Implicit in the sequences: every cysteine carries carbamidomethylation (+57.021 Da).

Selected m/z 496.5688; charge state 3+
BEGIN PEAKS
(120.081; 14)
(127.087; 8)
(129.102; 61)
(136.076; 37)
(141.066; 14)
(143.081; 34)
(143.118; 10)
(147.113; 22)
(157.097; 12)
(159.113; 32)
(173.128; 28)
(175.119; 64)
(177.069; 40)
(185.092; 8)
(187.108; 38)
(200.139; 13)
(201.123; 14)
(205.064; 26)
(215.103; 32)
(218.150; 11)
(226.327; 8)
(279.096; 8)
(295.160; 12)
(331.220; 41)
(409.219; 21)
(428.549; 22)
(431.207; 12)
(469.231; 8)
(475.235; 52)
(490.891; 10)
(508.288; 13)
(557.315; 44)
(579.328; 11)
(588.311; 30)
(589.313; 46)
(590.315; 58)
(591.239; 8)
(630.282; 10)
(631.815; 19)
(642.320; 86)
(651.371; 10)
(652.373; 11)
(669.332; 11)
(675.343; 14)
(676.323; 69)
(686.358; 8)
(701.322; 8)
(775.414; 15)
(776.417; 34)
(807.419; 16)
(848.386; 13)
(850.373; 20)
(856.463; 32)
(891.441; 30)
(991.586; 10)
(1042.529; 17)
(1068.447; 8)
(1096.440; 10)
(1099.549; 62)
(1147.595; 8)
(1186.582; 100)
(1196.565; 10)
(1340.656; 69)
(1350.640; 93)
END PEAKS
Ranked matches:
1) M(+15.99)GPSGGEGIEPERR | 0.99
Modified residues: oxidation on M1 | Formula: C59H98N20O23S | Calculated monoisotopic mass: 1486.6834 Da | Precursor error: +0.8 ppm | Matched intensity: 41% | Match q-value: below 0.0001 | Protein match: LIM and SH3 domain protein 1 (Lasp1, Q99MZ8) | Position in protein: 131-144 | Organism: Rattus norvegicus | Observed mass: 1486.685 Da | Residues whose order the peaks leave open: G6-E7, G8-I9, P11-E12
Matched peaks: {"141.066": "b2-CH4SO", "175.119": "y1", "177.069": "a2", "205.064": "b2", "331.220": "y2", "428.549": "y12+++", "469.231": "internal IEPE", "475.235": "p-CH4SO+++", "490.891": "p-NH3+++", "557.315": "y4", "642.320": "y12++", "669.332": "y5-NH3", "686.358": "y5", "856.463": "y7", "1042.529": "y9", "1099.549": "y10", "1186.582": "y11", "1340.656": "y13"}
Another precursor seems to contribute: KHNNCM(+15.99)ASHLTPAVYAR [z=4] - y3 409.219, y4 508.288, y5 579.328, b9 1096.440

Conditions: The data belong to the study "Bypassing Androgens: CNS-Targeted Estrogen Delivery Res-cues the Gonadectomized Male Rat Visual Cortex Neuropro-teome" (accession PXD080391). Species: Rattus norvegicus. Visual cortex homogenized in 8 M urea, reduced, alkylated, trypsin digested, C18 cleanup; nanoLC on PepMap Neo C18 with Orbitrap Exploris 480, positive mode, DDA (90 min gradient) and DIA (60 min, variable 8 m/z windows). The protein sample was treated with trypsin for digestion. Recorded on Orbitrap Exploris 480.